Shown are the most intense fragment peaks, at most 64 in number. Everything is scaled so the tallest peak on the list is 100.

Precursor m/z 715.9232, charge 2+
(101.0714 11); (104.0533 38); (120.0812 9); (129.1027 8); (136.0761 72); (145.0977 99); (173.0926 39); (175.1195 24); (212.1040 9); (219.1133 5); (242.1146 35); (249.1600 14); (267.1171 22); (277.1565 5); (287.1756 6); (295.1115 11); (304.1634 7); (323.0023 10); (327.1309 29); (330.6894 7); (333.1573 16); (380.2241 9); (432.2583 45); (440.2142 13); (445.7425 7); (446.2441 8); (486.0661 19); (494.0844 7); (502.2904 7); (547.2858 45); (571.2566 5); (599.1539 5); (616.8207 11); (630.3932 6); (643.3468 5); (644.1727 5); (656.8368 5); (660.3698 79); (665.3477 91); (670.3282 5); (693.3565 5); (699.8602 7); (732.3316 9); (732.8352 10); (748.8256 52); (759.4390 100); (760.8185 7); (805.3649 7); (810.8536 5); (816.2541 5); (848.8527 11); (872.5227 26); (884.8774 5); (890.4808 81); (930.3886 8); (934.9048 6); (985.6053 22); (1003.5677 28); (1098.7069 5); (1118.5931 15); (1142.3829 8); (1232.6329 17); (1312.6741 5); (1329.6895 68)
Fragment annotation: 175.12 y1 +R | 630.39 y5 | 759.44 y6 +E | 380.22 y6^2 | 872.52 y7 +L | 985.61 y8 +L | 219.11 b2 +FA | 333.16 b3 +N | 446.24 b4 +L | 120.08 imm. F
Rank 1: FANLLLEDVKIR (0.99)
Chemical formula: C66H111N17O18
Theoretical neutral mass: 1429.8293 Da
Precursor error: +1.8 ppm
Explained intensity: 17%
Cleavages seen: 7 of 11
From protein: Small ribosomal subunit protein uS3 (rpsC, A0A1M6G884)
Position in protein: 29-40

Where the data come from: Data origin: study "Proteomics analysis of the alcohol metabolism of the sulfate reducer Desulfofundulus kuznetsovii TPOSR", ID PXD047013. The sample is from Desulfofundulus sp. TPOSR. The digesting enzyme was trypsin. How were the spectra acquired? On Orbitrap Exploris 480, using HCD.